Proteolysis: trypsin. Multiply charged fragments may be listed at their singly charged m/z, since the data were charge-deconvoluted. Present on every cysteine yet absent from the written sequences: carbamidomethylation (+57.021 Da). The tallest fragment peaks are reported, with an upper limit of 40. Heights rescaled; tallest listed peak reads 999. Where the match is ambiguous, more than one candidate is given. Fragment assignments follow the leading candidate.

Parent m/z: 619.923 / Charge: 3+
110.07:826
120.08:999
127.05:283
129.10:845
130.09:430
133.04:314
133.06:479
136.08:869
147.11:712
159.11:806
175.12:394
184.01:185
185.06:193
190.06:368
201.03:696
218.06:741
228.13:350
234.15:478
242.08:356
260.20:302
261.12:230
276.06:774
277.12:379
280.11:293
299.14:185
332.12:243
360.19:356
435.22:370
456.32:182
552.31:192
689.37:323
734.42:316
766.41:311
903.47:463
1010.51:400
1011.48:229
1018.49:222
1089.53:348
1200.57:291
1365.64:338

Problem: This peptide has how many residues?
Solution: Residues: 16.

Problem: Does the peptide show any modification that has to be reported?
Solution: No, none.

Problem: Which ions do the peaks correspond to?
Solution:
m/z 147.11: y1 +K
m/z 234.15: y2 +S
m/z 435.22: y4 +SN
m/z 766.41: y7 +FLA
m/z 903.47: y8 +H
m/z 1018.49: y9 +D
m/z 1089.53: y10 +A
m/z 1365.64: y12 +FE
m/z 218.06: b2 +GC
m/z 129.10: y1-H2O
m/z 130.09: y1-NH3
m/z 1200.57: y11-H2O
m/z 190.06: a2
m/z 276.06: CD internal
m/z 110.07: imm(H)
m/z 120.08: imm(F)
m/z 133.04: imm(C(cam))

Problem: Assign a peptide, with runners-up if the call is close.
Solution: GCDCFEADHFLASNSK (0.99)

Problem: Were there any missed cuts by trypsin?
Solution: Zero.

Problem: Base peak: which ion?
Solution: The annotation at m/z 120.08 is imm(F), which stands for the immonium ion of phenylalanine.

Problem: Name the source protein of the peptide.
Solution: Tenascin-like protein (LOC118263566, A0A9R0E8I2, Spodoptera frugiperda), residues 1962 to 1977; number of other genes with the same peptide: 1.